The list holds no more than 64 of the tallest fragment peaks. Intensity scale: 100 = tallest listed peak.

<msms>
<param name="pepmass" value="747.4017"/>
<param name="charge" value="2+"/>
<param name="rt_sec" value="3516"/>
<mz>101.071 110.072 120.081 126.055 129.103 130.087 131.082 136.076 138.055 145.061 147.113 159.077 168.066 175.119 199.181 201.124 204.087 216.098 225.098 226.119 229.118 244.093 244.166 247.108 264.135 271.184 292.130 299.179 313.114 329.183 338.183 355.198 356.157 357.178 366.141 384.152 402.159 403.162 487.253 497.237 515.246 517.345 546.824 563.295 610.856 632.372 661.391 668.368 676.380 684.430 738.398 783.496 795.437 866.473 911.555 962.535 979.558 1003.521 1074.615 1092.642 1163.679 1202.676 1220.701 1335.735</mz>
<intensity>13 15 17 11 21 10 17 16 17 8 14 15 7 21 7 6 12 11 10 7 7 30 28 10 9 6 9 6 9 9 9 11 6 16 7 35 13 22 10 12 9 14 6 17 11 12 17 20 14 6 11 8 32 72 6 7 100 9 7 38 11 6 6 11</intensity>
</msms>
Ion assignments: 131.08: a2, 136.08: imm. Y, 159.08: b2, 175.12: y1, 201.12: internal DI-CO, 229.12: internal DI, 244.09: internal AN(deam)G, 313.11: b4-H2O, 357.18: internal N(deam)GAI, 384.15: b5-H2O, 402.16: b5, 487.25: a6, 497.24: b6-H2O, 515.25: b6, 517.35: y4, 546.82: y9(2+), 610.86: y11(2+), 632.37: y5, 668.37: y12(2+), 738.40: parent-H2O(2+), 795.44: y6, 866.47: y7, 962.54: y8-NH3, 979.56: y8, 1092.64: y9, 1163.68: y10, 1220.70: y11, 1335.74: y12
Top candidate: SAN(deam)GAILAYDITKR - 99%
From protein: Ras-related protein Rab-43 (RAB43, Q86YS6) | Position in protein: 90-103

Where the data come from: The biological material was derived from Homo sapiens. Sample conditions: material: kidney tissue; method: LC-MS/MS, Q Exactive HF. Enzyme used for proteolysis: trypsin. Note that fragmentation was by HCD.